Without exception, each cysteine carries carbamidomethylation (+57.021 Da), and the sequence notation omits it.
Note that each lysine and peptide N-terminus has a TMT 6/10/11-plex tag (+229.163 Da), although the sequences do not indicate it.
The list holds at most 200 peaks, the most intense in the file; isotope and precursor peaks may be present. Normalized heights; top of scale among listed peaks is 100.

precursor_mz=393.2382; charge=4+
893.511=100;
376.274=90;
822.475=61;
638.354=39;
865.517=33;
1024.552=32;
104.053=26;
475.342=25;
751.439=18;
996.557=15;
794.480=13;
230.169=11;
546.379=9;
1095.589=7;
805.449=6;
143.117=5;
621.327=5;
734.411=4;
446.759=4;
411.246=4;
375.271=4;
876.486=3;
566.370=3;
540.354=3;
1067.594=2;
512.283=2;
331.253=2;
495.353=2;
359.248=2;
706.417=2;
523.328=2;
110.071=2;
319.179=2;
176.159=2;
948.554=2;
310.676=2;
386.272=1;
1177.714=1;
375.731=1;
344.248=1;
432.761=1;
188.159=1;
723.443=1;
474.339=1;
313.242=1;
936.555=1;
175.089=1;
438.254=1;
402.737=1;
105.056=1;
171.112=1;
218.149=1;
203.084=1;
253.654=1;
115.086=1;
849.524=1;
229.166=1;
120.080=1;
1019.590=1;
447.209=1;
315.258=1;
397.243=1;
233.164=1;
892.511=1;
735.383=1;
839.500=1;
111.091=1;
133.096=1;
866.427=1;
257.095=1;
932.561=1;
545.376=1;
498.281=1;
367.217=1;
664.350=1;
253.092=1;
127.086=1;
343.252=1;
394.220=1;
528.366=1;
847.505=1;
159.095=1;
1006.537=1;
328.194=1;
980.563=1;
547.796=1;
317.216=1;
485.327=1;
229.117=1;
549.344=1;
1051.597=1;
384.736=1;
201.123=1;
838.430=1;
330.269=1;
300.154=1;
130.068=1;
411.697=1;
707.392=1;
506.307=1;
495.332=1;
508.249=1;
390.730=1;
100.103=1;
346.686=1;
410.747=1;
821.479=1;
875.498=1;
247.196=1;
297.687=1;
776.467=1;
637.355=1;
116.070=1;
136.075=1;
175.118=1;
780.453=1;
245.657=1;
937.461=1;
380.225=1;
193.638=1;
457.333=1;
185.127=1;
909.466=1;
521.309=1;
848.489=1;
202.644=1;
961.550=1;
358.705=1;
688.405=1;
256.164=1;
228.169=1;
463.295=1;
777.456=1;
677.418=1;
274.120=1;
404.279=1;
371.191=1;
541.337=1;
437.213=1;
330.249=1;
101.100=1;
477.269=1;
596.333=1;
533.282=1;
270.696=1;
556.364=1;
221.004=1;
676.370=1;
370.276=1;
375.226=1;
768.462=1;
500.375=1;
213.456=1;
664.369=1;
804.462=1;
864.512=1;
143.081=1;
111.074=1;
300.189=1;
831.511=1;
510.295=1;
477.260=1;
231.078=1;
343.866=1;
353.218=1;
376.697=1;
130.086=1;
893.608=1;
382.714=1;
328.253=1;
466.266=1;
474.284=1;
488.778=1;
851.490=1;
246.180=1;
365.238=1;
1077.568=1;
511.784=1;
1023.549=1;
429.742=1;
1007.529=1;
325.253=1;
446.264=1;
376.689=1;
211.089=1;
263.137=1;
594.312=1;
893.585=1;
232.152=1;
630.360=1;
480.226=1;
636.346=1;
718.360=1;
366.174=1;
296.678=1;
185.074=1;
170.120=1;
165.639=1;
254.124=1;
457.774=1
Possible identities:
1. RHDLAAMAVK [0.99]
Share of listed intensity explained: 88%
Bonds covered: 9 of 9
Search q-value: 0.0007
Fragment assignments: 104.053 imm(M), 105.056 imm(M) M+1, 110.071 imm(H), 111.074 imm(H) M+1, 115.086 internal-AA-CO, 143.081 internal-AA, 143.117 internal-AV-CO, 171.112 internal-AV, 175.089 internal-AM-CO, 185.127 internal-LA, 193.638 b1 2+, 201.123 internal-DL-CO, 203.084 internal-AM, 213.456 b3 3+, 229.117 internal-DL, 230.169 cleaved tag, 253.092 internal-HD, 253.654 b2-NH3 2+, 256.164 internal-LAA, 274.120 internal-AAM, 300.154 internal-DLA, 310.676 b3-H2O 2+, 359.248 y1-NH3, 366.174 internal-HDL, 367.217 b4-H2O 2+, 371.191 internal-DLAA, 376.274 y1, 386.272 b1, 402.737 b5-H2O 2+, 437.213 internal-HDLA, 438.254 b6-H2O 2+, 457.333 y2-H2O, 475.342 y2, 495.332 a2, 506.307 b2-NH3, 523.328 b2, 528.366 y3-H2O, 546.379 y3, 621.327 b3-NH3, 638.354 b3, 677.418 y4, 723.443 a4, 734.411 b4-NH3, 751.439 b4, 794.480 a5, 804.462 b5-H2O, 805.449 b5-NH3, 822.475 b5, 865.517 a6, 875.498 b6-H2O, 876.486 b6-NH3, 893.511 b6, 996.557 a7, 1006.537 b7-H2O, 1024.552 b7, 1067.594 a8, 1077.568 b8-H2O, 1095.589 b8

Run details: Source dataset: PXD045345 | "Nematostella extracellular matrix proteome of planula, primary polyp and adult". The sample is from Nematostella vectensis. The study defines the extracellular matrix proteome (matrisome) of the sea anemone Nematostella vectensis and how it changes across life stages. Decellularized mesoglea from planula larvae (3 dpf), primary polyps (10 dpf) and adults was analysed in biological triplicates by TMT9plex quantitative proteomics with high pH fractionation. The sample: material: decellularized mesoglea (extracellular matrix). Digestion protease: trypsin. What were the spectra measured on? Q Exactive.